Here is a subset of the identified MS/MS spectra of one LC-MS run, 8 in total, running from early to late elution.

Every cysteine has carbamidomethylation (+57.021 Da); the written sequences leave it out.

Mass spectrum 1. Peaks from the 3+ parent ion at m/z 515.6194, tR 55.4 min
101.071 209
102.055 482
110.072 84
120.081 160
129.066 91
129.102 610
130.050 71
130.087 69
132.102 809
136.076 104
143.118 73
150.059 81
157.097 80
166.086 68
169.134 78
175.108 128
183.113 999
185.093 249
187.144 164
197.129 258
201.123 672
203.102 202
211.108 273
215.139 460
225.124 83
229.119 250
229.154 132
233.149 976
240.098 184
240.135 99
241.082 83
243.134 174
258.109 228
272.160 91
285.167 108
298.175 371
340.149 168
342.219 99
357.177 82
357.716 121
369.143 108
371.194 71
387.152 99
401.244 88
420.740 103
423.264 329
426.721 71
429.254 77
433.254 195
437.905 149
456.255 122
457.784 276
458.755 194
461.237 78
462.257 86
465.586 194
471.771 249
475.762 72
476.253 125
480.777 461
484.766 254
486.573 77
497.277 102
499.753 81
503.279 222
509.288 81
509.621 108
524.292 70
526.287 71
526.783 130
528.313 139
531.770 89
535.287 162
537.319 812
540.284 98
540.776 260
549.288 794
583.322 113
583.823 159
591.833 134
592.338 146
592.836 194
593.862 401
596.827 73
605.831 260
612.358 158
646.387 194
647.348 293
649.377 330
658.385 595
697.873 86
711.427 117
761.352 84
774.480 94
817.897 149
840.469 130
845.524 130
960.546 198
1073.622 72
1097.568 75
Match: RQKAQVEQELTTL with an M+1 precursor, 99%
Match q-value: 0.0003
Protein match: Plectin (PLEC, Q15149)
Order not shown by the fragments: R1-Q2, K3-Q5
Annotated peaks: {"132.102": "y1", "233.149": "y2", "285.167": "b2", "612.358": "b5", "711.427": "b6", "840.469": "b7", "420.740": "b7 2+", "484.766": "b8 2+", "1097.568": "b9", "549.288": "b9 2+", "605.831": "b10 2+", "215.139": "y2-H2O", "475.762": "b8-H2O 2+", "476.253": "b8-NH3 2+", "540.284": "b9-H2O 2+", "540.776": "b9-NH3 2+", "596.827": "b10-H2O 2+", "647.348": "b11-H2O 2+", "697.873": "b12-H2O 2+", "509.288": "parent-H2O 3+", "357.177": "internal QVE", "369.143": "internal EQE-H2O", "371.194": "internal QEL", "387.152": "internal EQE", "456.255": "internal QKAQ", "101.071": "immonium Q", "102.055": "immonium E", "509.621": "parent-H2O 3+ 13C"}

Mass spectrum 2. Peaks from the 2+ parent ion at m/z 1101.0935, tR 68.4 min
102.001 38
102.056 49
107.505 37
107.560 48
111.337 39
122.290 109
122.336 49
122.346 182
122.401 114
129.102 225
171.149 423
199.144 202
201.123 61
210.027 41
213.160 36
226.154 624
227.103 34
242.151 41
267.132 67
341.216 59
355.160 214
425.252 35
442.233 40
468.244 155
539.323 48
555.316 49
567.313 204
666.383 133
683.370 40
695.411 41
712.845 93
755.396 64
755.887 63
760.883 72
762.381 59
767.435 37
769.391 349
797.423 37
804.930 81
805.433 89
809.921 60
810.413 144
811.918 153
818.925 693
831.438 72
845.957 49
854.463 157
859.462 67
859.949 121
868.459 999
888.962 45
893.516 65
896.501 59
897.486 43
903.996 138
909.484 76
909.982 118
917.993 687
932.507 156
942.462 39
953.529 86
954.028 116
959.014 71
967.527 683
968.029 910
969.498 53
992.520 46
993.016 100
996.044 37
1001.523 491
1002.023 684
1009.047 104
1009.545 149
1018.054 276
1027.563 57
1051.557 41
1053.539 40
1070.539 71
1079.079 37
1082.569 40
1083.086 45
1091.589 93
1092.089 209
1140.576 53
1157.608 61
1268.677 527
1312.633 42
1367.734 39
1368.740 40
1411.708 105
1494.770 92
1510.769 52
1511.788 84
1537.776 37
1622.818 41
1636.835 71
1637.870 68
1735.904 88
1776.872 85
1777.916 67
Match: VVPKPRSECSKPEQLVVTF with an M+1 precursor, 99%
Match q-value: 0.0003
Protein match: Solute carrier family 25 member 3 (SLC25A3, Q00325)
Order not shown by the fragments: P3-K4, P5-R6, S7-E8
Annotated peaks: {"267.132": "y2", "932.507": "y8", "762.381": "y13 2+", "1776.872": "y15", "888.962": "y15 2+", "1001.523": "y17 2+", "199.144": "b2", "893.516": "b8", "1053.539": "b9", "1140.576": "b10", "1268.677": "b11", "683.370": "b12 2+", "1494.770": "b13", "1622.818": "b14", "811.918": "b14 2+", "1735.904": "b15", "868.459": "b15 2+", "917.993": "b16 2+", "967.527": "b17 2+", "1018.054": "b18 2+", "992.520": "y17-H2O 2+", "993.016": "y17-NH3 2+", "859.462": "b15-H2O 2+", "859.949": "b15-NH3 2+", "909.484": "b16-NH3 2+", "959.014": "b17-NH3 2+", "1009.047": "b18-H2O 2+", "1009.545": "b18-NH3 2+", "171.149": "a2", "1091.589": "parent-H2O 2+", "1092.089": "parent-NH3 2+", "201.123": "internal VT", "213.160": "internal LV", "226.154": "internal PK", "227.103": "internal PE", "242.151": "internal QL", "341.216": "internal QLV", "355.160": "internal PEQ", "468.244": "internal PEQL", "567.313": "internal PEQLV", "666.383": "internal PEQLVV", "102.056": "immonium E", "909.982": "b16-NH3 2+ 13C", "968.029": "b17 2+ 13C", "1002.023": "y17 2+ 13C"}

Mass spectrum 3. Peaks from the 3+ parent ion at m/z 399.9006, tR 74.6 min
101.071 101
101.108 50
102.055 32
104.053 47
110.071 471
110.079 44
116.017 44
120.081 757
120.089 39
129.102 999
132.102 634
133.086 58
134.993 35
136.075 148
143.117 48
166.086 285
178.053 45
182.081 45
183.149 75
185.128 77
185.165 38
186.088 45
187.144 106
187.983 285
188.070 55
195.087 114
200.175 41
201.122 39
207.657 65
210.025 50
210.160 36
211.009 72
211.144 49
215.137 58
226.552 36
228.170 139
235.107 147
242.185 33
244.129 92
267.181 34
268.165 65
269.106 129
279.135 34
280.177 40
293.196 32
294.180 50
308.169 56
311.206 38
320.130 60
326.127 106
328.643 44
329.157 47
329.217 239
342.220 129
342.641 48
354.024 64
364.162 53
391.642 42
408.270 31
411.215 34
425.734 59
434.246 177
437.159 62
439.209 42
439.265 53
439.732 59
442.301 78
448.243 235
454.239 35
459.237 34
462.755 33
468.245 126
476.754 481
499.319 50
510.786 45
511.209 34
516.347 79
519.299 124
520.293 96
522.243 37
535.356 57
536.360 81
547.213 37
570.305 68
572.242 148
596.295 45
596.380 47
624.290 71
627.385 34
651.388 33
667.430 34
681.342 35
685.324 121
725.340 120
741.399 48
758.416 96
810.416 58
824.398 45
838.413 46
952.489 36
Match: KVTLGQMHGLL with an M+1 precursor, 99%
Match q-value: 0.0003
Protein match: [Pyruvate dehydrogenase [acetyl-transferring]]-phosphatase 1, mitochondrial (PDP1, Q9P0J1)
Order not shown by the fragments: K1-V2
Annotated peaks: {"132.102": "y1", "439.265": "y4", "570.305": "y5", "228.170": "b2", "329.217": "b3", "442.301": "b4", "499.319": "b5", "627.385": "b6", "758.416": "b7", "448.243": "b8 2+", "476.754": "b9 2+", "681.342": "y6-NH3", "210.160": "b2-H2O", "211.144": "b2-NH3", "311.206": "b3-H2O", "741.399": "b7-NH3", "439.732": "b8-NH3 2+", "468.245": "b9-NH3 2+", "101.108": "a1", "200.175": "a2", "308.169": "internal HGL", "326.127": "internal MHG", "439.209": "internal MHGL", "101.071": "immonium Q", "104.053": "immonium M", "110.071": "immonium H"}

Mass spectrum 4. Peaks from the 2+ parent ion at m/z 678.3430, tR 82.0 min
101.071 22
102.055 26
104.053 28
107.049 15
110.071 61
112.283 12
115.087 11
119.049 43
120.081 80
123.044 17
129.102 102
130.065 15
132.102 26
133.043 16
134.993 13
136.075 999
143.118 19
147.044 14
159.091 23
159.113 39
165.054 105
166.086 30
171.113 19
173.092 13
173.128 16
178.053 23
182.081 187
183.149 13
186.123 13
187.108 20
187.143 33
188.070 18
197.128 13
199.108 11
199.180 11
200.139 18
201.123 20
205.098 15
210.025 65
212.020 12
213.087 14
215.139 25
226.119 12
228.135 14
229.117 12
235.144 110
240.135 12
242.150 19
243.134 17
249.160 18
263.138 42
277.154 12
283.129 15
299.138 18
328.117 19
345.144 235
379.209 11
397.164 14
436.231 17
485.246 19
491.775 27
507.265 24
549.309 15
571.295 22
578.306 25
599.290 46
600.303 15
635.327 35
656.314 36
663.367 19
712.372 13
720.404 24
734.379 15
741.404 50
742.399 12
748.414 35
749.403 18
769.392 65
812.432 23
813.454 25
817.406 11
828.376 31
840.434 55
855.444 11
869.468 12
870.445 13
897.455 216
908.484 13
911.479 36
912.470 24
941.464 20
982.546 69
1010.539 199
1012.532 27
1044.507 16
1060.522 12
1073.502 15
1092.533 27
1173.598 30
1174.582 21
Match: YVGAAHGLAGIYY with an M+1 precursor, 99%
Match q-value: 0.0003
Protein match: Glutathione S-transferase LANCL1 (LANCL1, O43813)
Order not shown by the fragments: Y1-V2, G3-H6
Annotated peaks: {"182.081": "y1", "345.144": "y2", "1092.533": "y11", "263.138": "b2", "599.290": "b6", "656.314": "b7", "769.392": "b8", "840.434": "b9", "897.455": "b10", "1010.539": "b11", "1173.598": "b12", "235.144": "a2", "571.295": "a6", "741.404": "a8", "982.546": "a11", "143.118": "internal GL-CO", "171.113": "internal GL", "228.135": "internal VGA", "242.150": "internal GLA", "249.160": "internal IY-CO", "277.154": "internal IY", "379.209": "internal AHGL", "110.071": "immonium H", "136.075": "immonium Y"}

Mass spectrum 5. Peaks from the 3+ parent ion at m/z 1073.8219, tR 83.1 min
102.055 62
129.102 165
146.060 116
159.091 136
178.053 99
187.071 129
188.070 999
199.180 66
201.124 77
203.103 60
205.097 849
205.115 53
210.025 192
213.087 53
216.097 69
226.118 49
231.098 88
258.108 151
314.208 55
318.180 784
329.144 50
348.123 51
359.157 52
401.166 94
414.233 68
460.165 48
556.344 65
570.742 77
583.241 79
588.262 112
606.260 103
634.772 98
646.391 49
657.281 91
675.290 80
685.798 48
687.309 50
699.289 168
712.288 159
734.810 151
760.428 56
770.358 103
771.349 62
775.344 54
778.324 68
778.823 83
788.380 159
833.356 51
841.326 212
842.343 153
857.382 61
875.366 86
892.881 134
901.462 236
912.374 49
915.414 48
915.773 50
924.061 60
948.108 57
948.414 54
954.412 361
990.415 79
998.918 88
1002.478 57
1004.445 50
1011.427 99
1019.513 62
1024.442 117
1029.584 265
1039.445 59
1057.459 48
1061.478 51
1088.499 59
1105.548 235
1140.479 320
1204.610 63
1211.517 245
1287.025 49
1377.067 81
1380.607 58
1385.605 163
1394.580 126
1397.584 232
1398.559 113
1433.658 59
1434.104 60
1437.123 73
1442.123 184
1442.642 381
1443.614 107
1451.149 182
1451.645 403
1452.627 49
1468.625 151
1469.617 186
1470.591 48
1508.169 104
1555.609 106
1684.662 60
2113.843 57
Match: TEQSHEELGEAGEASQTETVSEENKSLIW with an M+1 precursor, 99%
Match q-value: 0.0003
Protein match: Oxysterol-binding protein-related protein 8 (OSBPL8, Q9BZF1)
Order not shown by the fragments: T1-E2, S4-H5, E18-T19, S21-E23, K25-S26
Annotated peaks: {"205.097": "y1", "318.180": "y2", "646.391": "y5", "760.428": "y6", "1105.548": "y9", "1204.610": "y10", "231.098": "b2", "359.157": "b3", "583.241": "b5", "712.288": "b6", "841.326": "b7", "954.412": "b8", "1011.427": "b9", "1140.479": "b10", "570.742": "b10 2+", "1211.517": "b11", "606.260": "b11 2+", "634.772": "b12 2+", "1397.584": "b13", "699.289": "b13 2+", "1468.625": "b14", "734.810": "b14 2+", "778.324": "b15 2+", "842.343": "b16 2+", "892.881": "b17 2+", "1057.459": "b20 2+", "1287.025": "b24 2+", "1394.580": "b26 2+", "1451.149": "b27 2+", "213.087": "b2-H2O", "833.356": "b16-H2O 2+", "948.414": "b18-H2O 2+", "998.918": "b19-H2O 2+", "1385.605": "b26-H2O 2+", "1442.123": "b27-H2O 2+", "1442.642": "b27-NH3 2+", "203.103": "a2", "187.071": "internal GE", "201.124": "internal TV", "216.097": "internal QS", "258.108": "internal EQ", "314.208": "internal SLI", "329.144": "internal AGEA", "460.165": "internal SEEN", "102.055": "immonium E", "159.091": "immonium W", "778.823": "b15 2+ 13C", "1451.645": "b27 2+ 13C", "1469.617": "b14 13C"}

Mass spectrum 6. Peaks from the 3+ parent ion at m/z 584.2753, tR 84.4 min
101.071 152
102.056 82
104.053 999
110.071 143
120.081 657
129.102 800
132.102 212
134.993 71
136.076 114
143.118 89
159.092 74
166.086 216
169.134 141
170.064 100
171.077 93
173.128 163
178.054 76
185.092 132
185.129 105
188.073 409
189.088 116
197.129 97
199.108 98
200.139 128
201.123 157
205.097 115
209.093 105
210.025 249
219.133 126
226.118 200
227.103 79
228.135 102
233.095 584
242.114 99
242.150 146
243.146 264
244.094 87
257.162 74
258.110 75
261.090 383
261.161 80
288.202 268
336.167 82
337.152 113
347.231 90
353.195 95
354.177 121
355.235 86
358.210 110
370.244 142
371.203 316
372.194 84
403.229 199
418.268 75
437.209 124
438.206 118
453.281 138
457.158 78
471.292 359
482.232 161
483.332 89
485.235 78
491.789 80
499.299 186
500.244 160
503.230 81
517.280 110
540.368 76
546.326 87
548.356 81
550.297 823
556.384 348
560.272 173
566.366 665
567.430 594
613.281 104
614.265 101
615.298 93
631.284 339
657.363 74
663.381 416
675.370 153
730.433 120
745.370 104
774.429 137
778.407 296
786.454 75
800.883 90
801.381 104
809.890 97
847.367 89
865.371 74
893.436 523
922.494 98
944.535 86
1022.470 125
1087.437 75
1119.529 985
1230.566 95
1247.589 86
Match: MENKQPEDDLFDRL with an M+1 precursor, 99%
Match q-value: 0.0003
Protein match: DNA topoisomerase 1 (TOP1, P11387)
Order not shown by the fragments: N3-K4
Annotated peaks: {"132.102": "y1", "288.202": "y2", "403.229": "y3", "550.297": "y4", "663.381": "y5", "778.407": "y6", "893.436": "y7", "1022.470": "y8", "1119.529": "y9", "560.272": "y9 2+", "1247.589": "y10", "745.370": "y12 2+", "809.890": "y13 2+", "261.090": "b2", "503.230": "b4", "631.284": "b5", "1087.437": "b9", "1230.566": "y10-NH3", "615.298": "y10-H2O 2+", "800.883": "y13-H2O 2+", "801.381": "y13-NH3 2+", "613.281": "b5-H2O", "614.265": "b5-NH3", "233.095": "a2", "199.108": "internal PE-CO", "209.093": "internal PE-H2O", "226.118": "internal QP", "227.103": "internal PE", "243.146": "internal NK", "244.094": "internal EN", "257.162": "internal KQ", "261.161": "internal LF", "371.203": "internal NKQ", "457.158": "internal PEDD", "500.244": "internal ENKQ", "101.071": "immonium Q", "102.056": "immonium E", "104.053": "immonium M", "120.081": "immonium F"}

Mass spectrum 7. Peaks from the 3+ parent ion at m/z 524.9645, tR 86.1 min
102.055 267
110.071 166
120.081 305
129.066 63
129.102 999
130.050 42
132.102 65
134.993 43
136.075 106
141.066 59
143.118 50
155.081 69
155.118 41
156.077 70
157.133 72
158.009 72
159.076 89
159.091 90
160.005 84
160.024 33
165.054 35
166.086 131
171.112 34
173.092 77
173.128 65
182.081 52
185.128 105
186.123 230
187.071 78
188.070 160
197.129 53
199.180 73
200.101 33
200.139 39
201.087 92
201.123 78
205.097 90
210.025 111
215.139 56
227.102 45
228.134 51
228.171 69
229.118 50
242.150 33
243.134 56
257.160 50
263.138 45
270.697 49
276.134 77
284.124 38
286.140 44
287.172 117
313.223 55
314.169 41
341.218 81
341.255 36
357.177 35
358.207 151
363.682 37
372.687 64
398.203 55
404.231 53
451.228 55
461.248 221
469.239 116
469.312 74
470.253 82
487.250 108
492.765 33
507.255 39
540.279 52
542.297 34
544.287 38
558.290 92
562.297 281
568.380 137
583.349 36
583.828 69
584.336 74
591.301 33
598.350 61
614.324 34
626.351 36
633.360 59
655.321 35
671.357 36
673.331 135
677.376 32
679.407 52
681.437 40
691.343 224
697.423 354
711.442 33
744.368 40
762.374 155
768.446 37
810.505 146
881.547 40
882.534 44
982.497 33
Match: VKLAGVELAETGKAW with an M+1 precursor, 99%
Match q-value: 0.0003
Protein match: Protein C3orf33 (C3orf33, Q6P1S2)
Order not shown by the fragments: V1-K2, A4-G5
Annotated peaks: {"205.097": "y1", "276.134": "y2", "404.231": "y3", "461.248": "y4", "562.297": "y5", "691.343": "y6", "762.374": "y7", "228.171": "b2", "341.255": "b3", "469.312": "b5", "568.380": "b6", "697.423": "b7", "810.505": "b8", "881.547": "b9", "544.287": "y5-H2O", "673.331": "y6-H2O", "744.368": "y7-H2O", "372.687": "y7-H2O 2+", "679.407": "b7-H2O", "228.134": "internal AGV", "242.150": "internal LAG", "257.160": "internal GKA", "286.140": "internal GVE", "287.172": "internal TGK", "313.223": "internal KLA", "314.169": "internal ELA", "341.218": "internal LAGV", "357.177": "internal AGVE", "358.207": "internal TGKA", "102.055": "immonium E", "159.091": "immonium W"}

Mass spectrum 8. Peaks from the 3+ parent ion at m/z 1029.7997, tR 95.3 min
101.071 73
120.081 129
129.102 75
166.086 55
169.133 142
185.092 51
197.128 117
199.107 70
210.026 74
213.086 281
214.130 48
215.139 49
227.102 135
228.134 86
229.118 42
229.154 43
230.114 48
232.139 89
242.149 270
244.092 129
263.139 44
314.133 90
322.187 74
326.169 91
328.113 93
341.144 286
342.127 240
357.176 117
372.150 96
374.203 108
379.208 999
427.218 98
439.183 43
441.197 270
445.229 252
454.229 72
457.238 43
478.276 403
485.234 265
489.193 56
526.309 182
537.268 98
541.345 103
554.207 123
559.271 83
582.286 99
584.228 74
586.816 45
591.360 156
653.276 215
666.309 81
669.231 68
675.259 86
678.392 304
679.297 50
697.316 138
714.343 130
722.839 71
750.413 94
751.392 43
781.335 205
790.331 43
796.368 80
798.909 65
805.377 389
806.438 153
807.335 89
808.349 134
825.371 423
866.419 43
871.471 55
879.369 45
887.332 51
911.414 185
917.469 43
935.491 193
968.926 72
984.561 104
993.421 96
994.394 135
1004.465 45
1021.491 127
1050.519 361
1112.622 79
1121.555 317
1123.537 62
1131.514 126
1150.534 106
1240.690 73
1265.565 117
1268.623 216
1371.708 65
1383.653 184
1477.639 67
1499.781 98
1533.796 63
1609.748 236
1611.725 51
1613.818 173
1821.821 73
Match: IQDQPDQPVEDPDPEDFADEQSLVGRF with an M+1 precursor, 99%
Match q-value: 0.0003
Protein match: Vacuolar protein sorting-associated protein 35 (VPS35, Q96QK1)
Order not shown by the fragments: I1-Q2, P8-V9, P12-D13, P14-E15, E20-Q21
Annotated peaks: {"166.086": "y1", "322.187": "y2", "379.208": "y3", "478.276": "y4", "591.360": "y5", "678.392": "y6", "935.491": "y8", "1050.519": "y9", "1121.555": "y10", "1268.623": "y11", "1383.653": "y12", "1609.748": "y14", "805.377": "y14 2+", "1821.821": "y16", "911.414": "y16 2+", "968.926": "y17 2+", "1131.514": "y20 2+", "242.149": "b2", "357.176": "b3", "485.234": "b4", "582.286": "b5", "697.316": "b6", "825.371": "b7", "1021.491": "b9", "1150.534": "b10", "1265.565": "b11", "1477.639": "b13", "796.368": "y14-H2O 2+", "679.297": "b6-H2O", "808.349": "b7-NH3", "1004.465": "b9-NH3", "457.238": "a4", "169.133": "internal PV-CO", "185.092": "internal PD-CO", "197.128": "internal PV", "199.107": "internal PE-CO", "213.086": "internal PD", "214.130": "internal GR", "227.102": "internal PE", "229.118": "internal VE", "244.092": "internal QD", "326.169": "internal PVE", "328.113": "internal DPD", "341.144": "internal DQP", "342.127": "internal EDP", "372.150": "internal QDQ", "439.183": "internal PDPE", "441.197": "internal PVED", "454.229": "internal QPVE", "489.193": "internal PEDF", "537.268": "internal PDQPV", "554.207": "internal PDPED", "653.276": "internal PVEDPD", "666.309": "internal PDQPVE", "675.259": "internal PEDFAD", "101.071": "immonium Q", "120.081": "immonium F"}

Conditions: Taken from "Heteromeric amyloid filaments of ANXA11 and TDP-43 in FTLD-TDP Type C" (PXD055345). Origin (species): Homo sapiens. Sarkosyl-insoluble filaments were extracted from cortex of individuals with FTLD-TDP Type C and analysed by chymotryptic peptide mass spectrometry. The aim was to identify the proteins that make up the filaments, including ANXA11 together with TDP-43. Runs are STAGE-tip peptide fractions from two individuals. Conditions of this sample: material: prefrontal cortex, sarkosyl-insoluble filament extract; clinical group: FTLD-TDP type C; extract: sarkosyl-insoluble, chymotrypsin digest; fraction: 1. The protease here was chymotrypsin. For these measurements the instrument was Q Exactive Plus and fragmentation was done by HCD.